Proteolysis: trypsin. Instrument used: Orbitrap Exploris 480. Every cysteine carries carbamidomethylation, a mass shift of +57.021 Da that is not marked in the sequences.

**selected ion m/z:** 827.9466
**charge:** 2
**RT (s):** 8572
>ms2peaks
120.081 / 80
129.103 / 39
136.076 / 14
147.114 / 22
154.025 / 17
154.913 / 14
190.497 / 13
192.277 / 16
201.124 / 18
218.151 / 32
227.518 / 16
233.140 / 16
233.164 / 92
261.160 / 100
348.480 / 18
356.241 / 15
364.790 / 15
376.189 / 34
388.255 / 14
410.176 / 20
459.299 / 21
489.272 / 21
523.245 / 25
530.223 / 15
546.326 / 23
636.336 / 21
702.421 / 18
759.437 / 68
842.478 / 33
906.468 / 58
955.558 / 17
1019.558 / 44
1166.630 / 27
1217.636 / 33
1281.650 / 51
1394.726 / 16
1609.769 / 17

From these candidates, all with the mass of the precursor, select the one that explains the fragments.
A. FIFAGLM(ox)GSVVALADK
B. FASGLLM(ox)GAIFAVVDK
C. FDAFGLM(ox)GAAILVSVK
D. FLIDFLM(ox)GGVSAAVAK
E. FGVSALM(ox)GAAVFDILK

Candidate D. b and y ions matched in the spectrum: 3 for A, 1 for B, 1 for C, 15 for D and 1 for E.

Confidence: 0.99
Fragment ions: 147.11 (y1), 218.15 (y2), 388.26 (y4), 459.30 (y5), 546.33 (y6), 702.42 (y8), 759.44 (y9), 906.47 (y10), 1019.56 (y11), 1166.63 (y12), 1281.65 (y13), 1394.73 (y14), 261.16 (b2), 489.27 (b4), 636.34 (b5), 129.10 (y1-H2O), 201.12 (y2-NH3), 842.48 (y10-CH4SO), 955.56 (y11-CH4SO), 233.16 (a2), 376.19 (int. IDF), 120.08 (immonium F)